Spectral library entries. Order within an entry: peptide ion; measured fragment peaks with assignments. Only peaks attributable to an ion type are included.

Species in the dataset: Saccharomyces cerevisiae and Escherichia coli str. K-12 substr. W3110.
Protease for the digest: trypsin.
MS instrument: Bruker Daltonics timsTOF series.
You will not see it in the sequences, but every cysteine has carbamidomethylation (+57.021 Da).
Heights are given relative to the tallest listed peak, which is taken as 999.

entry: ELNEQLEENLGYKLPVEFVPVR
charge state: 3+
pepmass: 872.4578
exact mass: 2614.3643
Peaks
mz[339.166] = 37 = b3-18
mz[357.174] = 35 = b3
mz[371.242] = 55 = y3
mz[468.209] = 164 = b4-18
mz[592.361] = 93 = y10^2+
mz[614.275] = 74 = b5
mz[617.374] = 38 = y5
mz[727.362] = 85 = b6
mz[746.416] = 128 = y6
mz[771.866] = 45 = b13-18^2+
mz[838.388] = 55 = b7-18
mz[942.536] = 653 = y8
mz[1055.613] = 49 = y9
mz[1630.926] = 181 = y14
mz[1673.835] = 132 = b14
mz[1759.970] = 251 = y15
mz[1889.011] = 535 = y16
mz[2002.093] = 999 = y17
mz[2130.157] = 281 = y18
mz[2373.235] = 583 = y20
mz[2615.362] = 963 = precursor
Chance of being right: 0.99

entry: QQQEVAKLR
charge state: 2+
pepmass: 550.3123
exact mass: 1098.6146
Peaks
mz[239.115] = 70 = b2-18
mz[257.124] = 46 = b2
mz[288.201] = 56 = y2
mz[368.157] = 198 = b3-17
mz[399.273] = 65 = y3-17
mz[416.294] = 173 = y3
mz[470.306] = 106 = y4-17
mz[477.276] = 72 = y8-18^2+
mz[487.336] = 674 = y4
mz[541.304] = 431 = precursor-18^2+
mz[569.375] = 71 = y5-17
mz[586.403] = 705 = y5
mz[666.314] = 76 = b6-18
mz[697.425] = 39 = y6-18
mz[698.431] = 102 = y6-17
mz[715.442] = 823 = y6
mz[794.418] = 52 = b7-18
mz[825.487] = 213 = y7-18
mz[826.484] = 398 = y7-17
mz[843.503] = 999 = y7
mz[953.542] = 102 = y8-18
mz[954.532] = 82 = y8-17
mz[971.555] = 97 = y8
Chance of being right: 0.99

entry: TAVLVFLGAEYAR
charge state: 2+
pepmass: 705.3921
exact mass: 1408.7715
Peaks
mz[272.158] = 221 = b3
mz[360.230] = 28 = internal LVF
mz[367.235] = 92 = b4-18
mz[385.241] = 187 = b4
mz[409.222] = 52 = y3
mz[421.169] = 25 = internal GAEY
mz[466.308] = 23 = b5-18
mz[473.312] = 24 = internal LVFL
mz[484.310] = 96 = b5
mz[538.261] = 20 = y4
mz[609.294] = 120 = y5
mz[613.374] = 23 = b6-18
mz[631.375] = 165 = b6
mz[666.319] = 794 = y6
mz[726.450] = 25 = b7-18
mz[779.404] = 519 = y7
mz[908.445] = 62 = y8-18
mz[926.469] = 999 = y8
mz[1025.539] = 693 = y9
mz[1138.621] = 432 = y10
mz[1237.703] = 18 = y11
Chance of being right: 0.99